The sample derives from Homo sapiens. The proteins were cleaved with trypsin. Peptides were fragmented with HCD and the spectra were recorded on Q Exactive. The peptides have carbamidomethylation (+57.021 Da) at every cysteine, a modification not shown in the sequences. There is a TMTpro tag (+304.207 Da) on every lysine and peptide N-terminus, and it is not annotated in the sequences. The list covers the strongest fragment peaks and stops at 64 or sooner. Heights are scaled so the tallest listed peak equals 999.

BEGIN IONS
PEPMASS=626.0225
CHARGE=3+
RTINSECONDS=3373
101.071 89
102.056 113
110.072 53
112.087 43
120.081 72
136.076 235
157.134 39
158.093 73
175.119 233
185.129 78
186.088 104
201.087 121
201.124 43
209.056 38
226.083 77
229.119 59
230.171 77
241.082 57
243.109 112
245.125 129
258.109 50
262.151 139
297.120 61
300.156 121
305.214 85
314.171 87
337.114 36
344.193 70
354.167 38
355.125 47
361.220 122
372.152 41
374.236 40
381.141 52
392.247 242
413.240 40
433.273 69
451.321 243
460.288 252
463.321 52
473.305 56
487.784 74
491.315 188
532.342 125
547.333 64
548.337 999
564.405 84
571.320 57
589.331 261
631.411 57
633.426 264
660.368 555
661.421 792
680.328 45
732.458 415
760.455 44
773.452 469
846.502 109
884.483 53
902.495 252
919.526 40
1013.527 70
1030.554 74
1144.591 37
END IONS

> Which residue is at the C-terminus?
R, that is, arginine.

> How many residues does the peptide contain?
15 residues in total.

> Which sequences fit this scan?
SVGLANQELAEVVSR, almost certain, 99%

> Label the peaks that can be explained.
175.119 → y1+
262.151 → y2+
361.220 → y3+
460.288 → y4+
589.331 → y5+
660.368 → y6+
773.452 → y7+
902.495 → y8+
1030.554 → y9+
1144.591 → y10+
392.247 → b1+
491.315 → b2+
548.337 → b3+
661.421 → b4+
732.458 → b5+
846.502 → b6+
158.093 → y1-NH3+
245.125 → y2-NH3+
344.193 → y3-NH3+
571.320 → y5-H2O+
884.483 → y8-H2O+
1013.527 → y9-NH3+
473.305 → b2-H2O+
463.321 → a2+
633.426 → a4+
157.134 → int LA-CO
185.129 → int LA
186.088 → int AN
201.087 → int AE
201.124 → int EV-CO
229.119 → int EV
243.109 → int NQ
258.109 → int QE
300.156 → int AEV
314.171 → int ELA
372.152 → int NQE
413.240 → int LAEV
101.071 → imm Q
102.056 → imm E
112.087 → imm R-NH3
305.214 → tag ion

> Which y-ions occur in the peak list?
y1, y2, y3, y4, y5, y6, y7, y8, y9 and y10.

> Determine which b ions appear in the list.
b1, b2, b3, b4, b5 and b6.

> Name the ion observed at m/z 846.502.
What appears at m/z 846.502 is b6+, namely the first 6 residues (SVGLAN), charge 1+.